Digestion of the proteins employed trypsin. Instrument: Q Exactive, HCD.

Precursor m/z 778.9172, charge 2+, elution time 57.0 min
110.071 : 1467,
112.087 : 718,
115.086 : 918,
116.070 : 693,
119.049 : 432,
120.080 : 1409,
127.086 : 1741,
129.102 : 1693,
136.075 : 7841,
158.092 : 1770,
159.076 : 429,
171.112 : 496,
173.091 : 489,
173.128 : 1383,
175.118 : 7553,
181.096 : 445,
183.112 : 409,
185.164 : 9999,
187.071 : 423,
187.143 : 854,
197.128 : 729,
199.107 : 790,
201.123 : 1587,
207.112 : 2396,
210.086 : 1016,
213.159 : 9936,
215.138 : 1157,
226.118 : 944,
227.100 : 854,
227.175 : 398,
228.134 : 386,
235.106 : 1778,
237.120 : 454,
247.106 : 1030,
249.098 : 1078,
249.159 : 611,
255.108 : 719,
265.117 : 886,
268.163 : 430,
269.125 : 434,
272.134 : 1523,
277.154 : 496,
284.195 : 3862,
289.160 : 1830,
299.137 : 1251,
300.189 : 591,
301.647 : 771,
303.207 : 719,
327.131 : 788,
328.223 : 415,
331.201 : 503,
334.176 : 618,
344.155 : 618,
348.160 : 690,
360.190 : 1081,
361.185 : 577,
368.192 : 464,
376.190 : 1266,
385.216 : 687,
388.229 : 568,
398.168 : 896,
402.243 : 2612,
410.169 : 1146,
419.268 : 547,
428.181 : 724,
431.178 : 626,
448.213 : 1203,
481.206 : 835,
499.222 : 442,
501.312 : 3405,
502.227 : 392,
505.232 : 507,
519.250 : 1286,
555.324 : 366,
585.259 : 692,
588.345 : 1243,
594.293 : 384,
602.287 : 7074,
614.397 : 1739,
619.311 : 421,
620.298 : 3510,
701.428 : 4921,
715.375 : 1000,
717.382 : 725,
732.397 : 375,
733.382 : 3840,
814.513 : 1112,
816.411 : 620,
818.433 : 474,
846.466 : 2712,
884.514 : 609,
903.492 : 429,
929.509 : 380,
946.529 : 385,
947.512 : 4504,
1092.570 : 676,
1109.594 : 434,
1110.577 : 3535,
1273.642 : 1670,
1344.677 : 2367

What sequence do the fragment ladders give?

The precursor sits at m/z 778.9172 with charge 2+, so the neutral mass is 1555.820 Da.

Reading from the C-terminal end, the y series starts at water plus a proton (19.018):
y1 175.118: +156.100 = R
y 361.185: +186.067 = maybe W, or A + D, or E + G; order not shown
y 448.213: +87.028 = S
y 519.250: +71.037 = A
y 620.298: +101.048 = T
y 733.382: +113.084 = L/I
y 846.466: +113.084 = L/I
y 947.512: +101.046 = T
y 1110.577: +163.065 = Y
y 1273.642: +163.065 = Y
y 1344.677: +71.035 = A
MH+ - last y ion: 212.15 = maybe L/I + V; order not shown

Start at 1.007 (a proton) and follow the b series from the N-terminus:
b2 213.159: +212.152 = maybe L/I + V; order not shown
b3 284.195: +71.036 = A

What the steps support is [gap 212.152]AYYTLLTAS[gap 186.067]R; they leave the rest open. L is written for L/I.

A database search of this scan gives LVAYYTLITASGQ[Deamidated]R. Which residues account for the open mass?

LV accounts for the 212.152 gap (calc. 212.152).
GQ[Deamidated] accounts for the 186.067 gap (calc. 186.064).
Calculated mass 1555.825 Da; observed 1555.820 Da.

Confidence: 98%
Explained peaks: {"112.087": "R-NH3 immonium", "136.075": "Y immonium", "158.092": "y1-NH3", "159.076": "int. AS", "171.112": "int. VA", "173.091": "int. TA", "175.118": "y1", "185.164": "a2", "187.071": "int. GQ[Deamidated]", "187.143": "int. TL-CO", "197.128": "int. TL-H2O", "207.112": "int. AY-CO", "213.159": "b2", "215.138": "int. TL", "227.175": "int. LI", "235.106": "int. AY", "247.106": "int. YT-H2O", "265.117": "int. YT", "284.195": "b3", "299.137": "int. YY-CO", "327.131": "int. YY", "328.223": "int. TLI", "334.176": "int. VAY", "344.155": "y3-NH3", "361.185": "y3", "398.168": "int. AYY", "410.169": "int. YYT-H2O", "428.181": "int. YYT", "448.213": "y4", "502.227": "y5-NH3", "519.250": "y5", "602.287": "y6-H2O", "620.298": "y6", "715.375": "y7-H2O", "733.382": "y7", "846.466": "y8", "929.509": "y9-H2O", "947.512": "y9", "1092.570": "y10-H2O", "1110.577": "y10", "1273.642": "y11", "1344.677": "y12"}